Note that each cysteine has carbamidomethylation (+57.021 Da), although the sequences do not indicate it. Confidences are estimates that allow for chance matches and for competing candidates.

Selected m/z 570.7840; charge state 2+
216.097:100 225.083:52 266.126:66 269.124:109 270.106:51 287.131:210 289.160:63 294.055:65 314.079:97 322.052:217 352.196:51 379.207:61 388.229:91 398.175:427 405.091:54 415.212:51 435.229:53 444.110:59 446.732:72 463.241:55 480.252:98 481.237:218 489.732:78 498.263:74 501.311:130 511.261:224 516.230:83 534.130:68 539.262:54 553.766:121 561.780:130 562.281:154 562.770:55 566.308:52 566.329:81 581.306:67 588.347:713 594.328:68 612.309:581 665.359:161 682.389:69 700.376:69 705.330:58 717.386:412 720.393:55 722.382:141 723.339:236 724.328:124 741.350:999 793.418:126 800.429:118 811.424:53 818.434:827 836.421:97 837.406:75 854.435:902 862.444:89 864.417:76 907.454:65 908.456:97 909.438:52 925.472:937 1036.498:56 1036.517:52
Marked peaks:
mz,ion
398.175,y3 +HQN
511.261,y4 +L
612.309,y5 +T
741.350,y6 +E
854.435,y7 +L
925.472,y8 +A
463.241,y8++
216.097,b2 +NT
287.131,b3 +A
723.339,y6-H2O
724.328,y6-NH3
836.421,y7-H2O
837.406,y7-NH3
907.454,y8-H2O
269.124,b3-H2O
270.106,b3-NH3
862.444,b8-H2O
561.780,p-H2O++
266.126,internal-HQ
352.196,internal-TLH
379.207,internal-LHQ
480.252,internal-TLHQ
481.237,internal-ETLH
562.281,p-H2O++ 13C
Leading candidate: NTALETLHQN, probability 99%
PTMs: none
Formula: C47H77N15O18
Precursor mass error: -3.2 ppm
Share of listed intensity explained: 55%
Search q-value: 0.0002
Source protein: Actin-related protein 2/3 complex subunit 1A (ARPC1A, Q92747)
Protein positions: 316-325
Protein's organism: Homo sapiens
Measured neutral mass: 1139.553 Da
Order taken from the database: N1-T2, H8-N10

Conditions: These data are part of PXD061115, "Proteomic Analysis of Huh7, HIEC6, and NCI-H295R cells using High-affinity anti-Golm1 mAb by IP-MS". Species: Homo sapiens. Conditions of this sample: strain: NCI-H295R; treatment: control IgG pull-down; extract: immunoprecipitation. Cleavage enzyme: trypsin. Mass spectrometer used: Bruker Daltonics timsTOF series.